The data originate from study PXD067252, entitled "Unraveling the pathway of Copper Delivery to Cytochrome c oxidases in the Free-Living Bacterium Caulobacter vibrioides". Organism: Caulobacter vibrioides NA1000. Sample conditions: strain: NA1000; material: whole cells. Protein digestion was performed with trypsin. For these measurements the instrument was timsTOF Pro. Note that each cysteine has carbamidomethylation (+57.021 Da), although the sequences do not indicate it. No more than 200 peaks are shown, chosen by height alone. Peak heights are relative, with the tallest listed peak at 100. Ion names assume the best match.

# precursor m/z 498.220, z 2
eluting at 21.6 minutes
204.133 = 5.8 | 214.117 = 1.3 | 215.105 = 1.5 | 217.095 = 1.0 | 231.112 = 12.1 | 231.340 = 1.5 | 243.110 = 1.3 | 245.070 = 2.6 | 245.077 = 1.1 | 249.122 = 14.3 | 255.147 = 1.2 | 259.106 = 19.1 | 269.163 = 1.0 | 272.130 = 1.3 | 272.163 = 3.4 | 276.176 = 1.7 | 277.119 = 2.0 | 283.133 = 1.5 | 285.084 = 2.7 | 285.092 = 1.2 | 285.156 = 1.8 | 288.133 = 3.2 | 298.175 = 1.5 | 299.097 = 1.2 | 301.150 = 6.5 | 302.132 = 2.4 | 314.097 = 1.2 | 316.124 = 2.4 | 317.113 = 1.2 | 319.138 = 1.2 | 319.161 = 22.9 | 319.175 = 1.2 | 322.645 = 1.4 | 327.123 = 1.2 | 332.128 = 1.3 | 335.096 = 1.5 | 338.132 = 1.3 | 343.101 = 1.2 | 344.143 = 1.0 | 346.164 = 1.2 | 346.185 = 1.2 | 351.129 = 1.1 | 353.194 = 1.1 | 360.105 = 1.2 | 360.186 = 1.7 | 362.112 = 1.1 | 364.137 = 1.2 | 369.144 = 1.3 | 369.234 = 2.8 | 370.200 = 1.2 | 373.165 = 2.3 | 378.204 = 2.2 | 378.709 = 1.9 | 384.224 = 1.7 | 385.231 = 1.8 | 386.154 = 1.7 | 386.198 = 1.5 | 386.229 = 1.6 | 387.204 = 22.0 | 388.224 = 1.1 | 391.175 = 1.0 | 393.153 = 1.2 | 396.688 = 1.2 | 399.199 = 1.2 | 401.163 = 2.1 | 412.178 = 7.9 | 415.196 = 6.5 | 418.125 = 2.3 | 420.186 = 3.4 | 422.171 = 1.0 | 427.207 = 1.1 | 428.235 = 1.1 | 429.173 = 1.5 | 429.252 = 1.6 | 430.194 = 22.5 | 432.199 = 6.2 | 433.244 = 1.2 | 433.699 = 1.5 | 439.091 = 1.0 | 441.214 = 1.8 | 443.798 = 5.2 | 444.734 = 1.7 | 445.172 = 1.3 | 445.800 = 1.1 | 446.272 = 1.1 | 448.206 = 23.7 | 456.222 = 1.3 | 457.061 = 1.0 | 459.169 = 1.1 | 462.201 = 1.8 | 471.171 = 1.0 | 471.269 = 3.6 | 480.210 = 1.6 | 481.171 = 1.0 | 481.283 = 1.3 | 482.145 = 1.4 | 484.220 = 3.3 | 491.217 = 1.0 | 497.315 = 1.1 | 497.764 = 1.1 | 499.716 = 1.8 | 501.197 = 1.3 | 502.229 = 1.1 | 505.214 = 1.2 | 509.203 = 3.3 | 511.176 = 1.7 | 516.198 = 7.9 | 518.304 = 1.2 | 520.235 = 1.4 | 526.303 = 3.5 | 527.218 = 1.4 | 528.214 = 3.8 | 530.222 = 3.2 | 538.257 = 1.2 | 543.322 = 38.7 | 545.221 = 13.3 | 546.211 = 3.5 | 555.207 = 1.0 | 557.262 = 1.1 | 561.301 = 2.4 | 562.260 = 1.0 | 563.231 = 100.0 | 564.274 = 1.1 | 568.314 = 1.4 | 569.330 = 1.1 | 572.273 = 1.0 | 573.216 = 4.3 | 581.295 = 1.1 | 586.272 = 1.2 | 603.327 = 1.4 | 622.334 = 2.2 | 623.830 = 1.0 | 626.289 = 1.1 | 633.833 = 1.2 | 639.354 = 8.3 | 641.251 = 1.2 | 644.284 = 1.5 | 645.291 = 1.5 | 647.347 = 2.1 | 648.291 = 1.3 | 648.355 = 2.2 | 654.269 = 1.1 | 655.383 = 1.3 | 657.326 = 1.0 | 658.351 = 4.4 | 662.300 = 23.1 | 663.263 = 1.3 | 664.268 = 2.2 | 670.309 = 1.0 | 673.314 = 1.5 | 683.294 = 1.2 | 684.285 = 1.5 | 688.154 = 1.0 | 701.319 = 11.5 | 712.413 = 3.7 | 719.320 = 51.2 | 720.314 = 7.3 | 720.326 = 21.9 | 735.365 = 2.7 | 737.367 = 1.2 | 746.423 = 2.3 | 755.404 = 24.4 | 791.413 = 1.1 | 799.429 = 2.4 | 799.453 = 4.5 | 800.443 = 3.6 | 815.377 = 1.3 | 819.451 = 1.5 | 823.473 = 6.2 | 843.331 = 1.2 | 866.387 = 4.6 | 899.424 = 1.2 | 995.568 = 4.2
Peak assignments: 204.133: y2+, 319.161: y3+, 448.206: y4+, 563.231: y5+, 662.300: y6+, 719.320: y7+, 866.387: y8+, 433.699: y8++, 277.119: b2+, 301.150: y3-H2O+, 302.132: y3-NH3+, 430.194: y4-H2O+, 545.221: y5-H2O+, 546.211: y5-NH3+, 644.284: y6-H2O+, 322.645: y6-H2O++, 701.319: y7-H2O+, 259.106: b2-H2O+, 316.124: b3-H2O+, 415.196: b4-H2O+, 530.222: b5-H2O+, 249.122: a2+, 245.077: DE internal, 344.143: VDE internal, 360.105: DEN(deam) internal, 459.169: VDEN(deam) internal, 720.326: y7+ 13C
Candidate sequences:
- EFGVDEN(deam)GK	confident
Molecular formula: C42H62N10O18
Theoretical neutral mass: 994.4244 Da
Explained intensity: 50%
Backbone bonds with an ion: 7 of 8
Species: Caulobacter vibrioides